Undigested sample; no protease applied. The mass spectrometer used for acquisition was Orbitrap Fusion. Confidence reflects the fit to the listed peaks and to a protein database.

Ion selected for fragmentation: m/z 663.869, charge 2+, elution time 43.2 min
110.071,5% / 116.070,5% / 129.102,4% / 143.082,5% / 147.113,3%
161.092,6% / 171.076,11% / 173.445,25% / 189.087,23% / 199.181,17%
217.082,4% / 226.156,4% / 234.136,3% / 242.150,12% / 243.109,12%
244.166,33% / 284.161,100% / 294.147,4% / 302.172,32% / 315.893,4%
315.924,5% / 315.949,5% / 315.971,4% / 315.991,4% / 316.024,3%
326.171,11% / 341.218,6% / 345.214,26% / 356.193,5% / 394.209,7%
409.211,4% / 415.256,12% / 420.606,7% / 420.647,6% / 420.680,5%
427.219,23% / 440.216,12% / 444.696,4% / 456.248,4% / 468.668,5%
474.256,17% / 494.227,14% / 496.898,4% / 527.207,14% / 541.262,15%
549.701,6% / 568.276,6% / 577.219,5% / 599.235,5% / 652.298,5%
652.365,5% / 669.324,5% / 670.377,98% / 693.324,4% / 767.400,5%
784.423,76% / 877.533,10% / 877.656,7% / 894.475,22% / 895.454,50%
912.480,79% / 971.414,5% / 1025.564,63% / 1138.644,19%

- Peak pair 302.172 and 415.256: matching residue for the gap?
  Gap: 113.084 | Match: leucine or isoleucine (L/I) | Residue mass: 113.084

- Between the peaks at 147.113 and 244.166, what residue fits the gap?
  Measured gap 97.053 versus residue mass 97.053: a match to proline (P).

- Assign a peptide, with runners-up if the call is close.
  STIIQNPVETPK (0.99)

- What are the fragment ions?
  284.161 b3-H2O | 670.377 y6 | 912.480 y8 | 784.423 y7 | 1025.564 y9 | 895.454 y8-NH3 | 244.166 y2 | 302.172 b3 | 345.214 y3 | 189.087 b2 | 427.219 int(PVET) | 894.475 y8-H2O | 1138.644 y10 | 474.256 y4 | 243.109 int(QN) | 242.150 int(IQ) | 415.256 b4 | 440.216 int(NPVE) | 326.171 int(PVE) | 171.076 b2-H2O | 161.092 a2 | 652.365 y6-H2O | 356.193 int(IQN) | 767.400 y7-NH3 | 129.102 y1-H2O | 226.156 y2-H2O | 456.248 y4-H2O | 147.113 y1